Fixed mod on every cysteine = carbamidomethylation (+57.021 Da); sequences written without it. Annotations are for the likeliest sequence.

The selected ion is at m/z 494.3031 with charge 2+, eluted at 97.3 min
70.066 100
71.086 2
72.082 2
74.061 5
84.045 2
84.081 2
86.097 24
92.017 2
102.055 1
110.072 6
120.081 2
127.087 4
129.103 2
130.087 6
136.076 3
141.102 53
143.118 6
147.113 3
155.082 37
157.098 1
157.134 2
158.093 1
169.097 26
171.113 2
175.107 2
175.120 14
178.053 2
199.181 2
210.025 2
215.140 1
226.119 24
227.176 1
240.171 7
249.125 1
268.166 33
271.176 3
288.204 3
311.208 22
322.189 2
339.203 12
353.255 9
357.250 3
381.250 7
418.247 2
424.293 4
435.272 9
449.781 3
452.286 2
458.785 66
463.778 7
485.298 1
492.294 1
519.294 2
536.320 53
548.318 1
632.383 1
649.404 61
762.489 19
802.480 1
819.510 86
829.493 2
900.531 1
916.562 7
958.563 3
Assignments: {"y1+ +R": 175.120, "y2+ +L": 288.204, "y3+ +F": 435.272, "y4+ +T": 536.320, "y5+ +I": 649.404, "y6+ +L": 762.489, "y7+ +G": 819.510, "y8+ +P": 916.562, "y8++": 458.785, "b2+ +AP": 169.097, "b3+ +G": 226.119, "b4+ +L": 339.203, "b5+ +I": 452.286, "y1-NH3+": 158.093, "y2-NH3+": 271.176, "y3-NH3+": 418.247, "y4-NH3+": 519.294, "y5-NH3+": 632.383, "y7-NH3+": 802.480, "y8-H2O++": 449.781, "a2+": 141.102, "a4+": 311.208, "a5+": 424.293, "precursor-H2O++": 485.298, "PG-CO internal": 127.087, "GL-CO internal": 143.118, "PG internal": 155.082, "GL internal": 171.113, "LI-CO internal": 199.181, "IT internal": 215.140, "LI internal": 227.176, "TF internal": 249.125, "PGL internal": 268.166, "PGLI internal": 381.250, "imm P": 70.066, "imm T": 74.061, "imm L/I": 86.097, "imm F": 120.081}
Ranking:
1) APGLITFLR (99%)
Modified residues: none
Molecular formula: C47H78N12O11
Error: +0.3 ppm
Intensity explained: 90%
Cleavages seen: 8 of 8
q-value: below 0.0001
Neutral mass: 986.592 Da
Order not fixed by the main ion series: none

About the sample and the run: The protease used was trypsin. These spectra were measured on Q Exactive.